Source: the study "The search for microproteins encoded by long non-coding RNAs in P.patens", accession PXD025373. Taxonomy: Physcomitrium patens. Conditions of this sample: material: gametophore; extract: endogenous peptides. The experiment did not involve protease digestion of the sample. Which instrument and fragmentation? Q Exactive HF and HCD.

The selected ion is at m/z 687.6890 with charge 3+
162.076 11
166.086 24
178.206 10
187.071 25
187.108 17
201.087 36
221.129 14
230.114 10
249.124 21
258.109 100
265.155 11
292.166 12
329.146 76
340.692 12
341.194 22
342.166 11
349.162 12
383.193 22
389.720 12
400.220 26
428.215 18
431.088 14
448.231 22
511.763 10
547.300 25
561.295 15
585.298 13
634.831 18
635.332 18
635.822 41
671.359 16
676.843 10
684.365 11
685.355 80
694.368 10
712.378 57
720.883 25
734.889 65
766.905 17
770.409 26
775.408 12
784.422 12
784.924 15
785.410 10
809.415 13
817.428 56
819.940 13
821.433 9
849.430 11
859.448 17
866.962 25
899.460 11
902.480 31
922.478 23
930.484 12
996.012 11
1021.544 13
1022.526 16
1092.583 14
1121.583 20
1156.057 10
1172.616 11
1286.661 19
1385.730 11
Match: AGEAVTFVNNKAFPHNVVF - 0.99
Formula: C96H141N25O26; Theoretical neutral mass: 2060.0480 Da; Precursor mass error: -1.4 ppm; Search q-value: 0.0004; From protein: Plastocyanin (LOC112295042, A9RDX6); Taxon: Physcomitrium patens; Residues the ladder does not order: A1-E3, N10-K11, P14-N16
Annotation: b3 = 258.109 | b4 = 329.146 | y6 = 712.378 | y14(2+) = 817.428 | y16(2+) = 902.480 | a5 = 400.220 | y15(2+) = 866.962 | internal PHNVV = 547.300 | y1 = 166.086 | internal PHNV = 448.231 | y11 = 1286.661 | b5 = 428.215 | y13(2+) = 766.905 | y7 = 859.448 | y8 = 930.484 | internal PHN = 349.162 | b16(2+) = 849.430 | y12 = 1385.730 | y10 = 1172.616 | y2 = 265.155 | a3 = 230.114